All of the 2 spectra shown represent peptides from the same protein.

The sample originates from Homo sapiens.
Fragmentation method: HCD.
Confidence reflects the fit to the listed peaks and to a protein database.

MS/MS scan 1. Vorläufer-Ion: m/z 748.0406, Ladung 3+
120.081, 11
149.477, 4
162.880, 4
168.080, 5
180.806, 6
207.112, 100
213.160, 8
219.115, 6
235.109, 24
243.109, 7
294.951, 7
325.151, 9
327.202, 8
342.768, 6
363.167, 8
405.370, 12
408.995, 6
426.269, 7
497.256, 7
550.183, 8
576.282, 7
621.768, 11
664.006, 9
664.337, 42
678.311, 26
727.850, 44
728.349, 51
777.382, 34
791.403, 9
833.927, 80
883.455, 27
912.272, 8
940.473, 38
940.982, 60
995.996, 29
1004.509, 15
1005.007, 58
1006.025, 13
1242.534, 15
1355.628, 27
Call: SFQNVLVVLEDKEDEHNAR [almost certain]
Identified fragments:
* 120.081 = immonium F
* 207.112 = a2
* 213.160 = int(VL)
* 235.109 = b2
* 243.109 = int(QN)
* 327.202 = int(NVL)
* 363.167 = b3
* 426.269 = int(NVLV)
* 497.256 = y4
* 576.282 = b5
* 621.768 = y10²⁺
* 678.311 = y11²⁺
* 727.850 = y12²⁺
* 728.349 = y12²⁺ M+1
* 777.382 = y13²⁺
* 833.927 = y14²⁺
* 883.455 = y15²⁺
* 940.473 = y16²⁺
* 940.982 = y16²⁺ M+1
* 995.996 = y17-NH3²⁺
* 1004.509 = y17²⁺
* 1242.534 = y10
* 1355.628 = y11

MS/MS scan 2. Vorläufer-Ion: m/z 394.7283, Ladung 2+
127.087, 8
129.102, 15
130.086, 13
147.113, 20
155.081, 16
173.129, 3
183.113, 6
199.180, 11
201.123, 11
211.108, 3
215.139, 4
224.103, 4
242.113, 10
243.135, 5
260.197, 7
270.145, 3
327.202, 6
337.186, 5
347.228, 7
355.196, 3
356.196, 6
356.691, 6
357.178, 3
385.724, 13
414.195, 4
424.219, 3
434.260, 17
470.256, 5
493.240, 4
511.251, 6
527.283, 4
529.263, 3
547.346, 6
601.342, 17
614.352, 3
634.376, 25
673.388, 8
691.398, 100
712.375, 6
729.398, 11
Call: PGSISSLK [almost certain]
Identified fragments:
* 127.087 = a2
* 129.102 = y1-H2O
* 130.086 = y1-NH3
* 147.113 = y1
* 155.081 = b2
* 173.129 = int(SI-CO)
* 183.113 = int(SI-H2O)
* 201.123 = int(SI)
* 224.103 = b3-H2O
* 242.113 = b3
* 260.197 = y2
* 327.202 = a4
* 337.186 = b4-H2O
* 347.228 = y3
* 355.196 = b4
* 385.724 = precursor-H2O²⁺
* 424.219 = b5-H2O
* 434.260 = y4
* 511.251 = b6-H2O
* 529.263 = b6
* 547.346 = y5
* 634.376 = y6
* 673.388 = y7-H2O
* 691.398 = y7

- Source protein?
  KN motif and ankyrin repeat domain-containing protein 4 (KANK4, Q5T7N3).

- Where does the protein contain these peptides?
  SFQNVLVVLEDKEDEHNAR (253-271), PGSISSLK (339-346).

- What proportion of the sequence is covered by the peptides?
  27 of 995 residues (3%).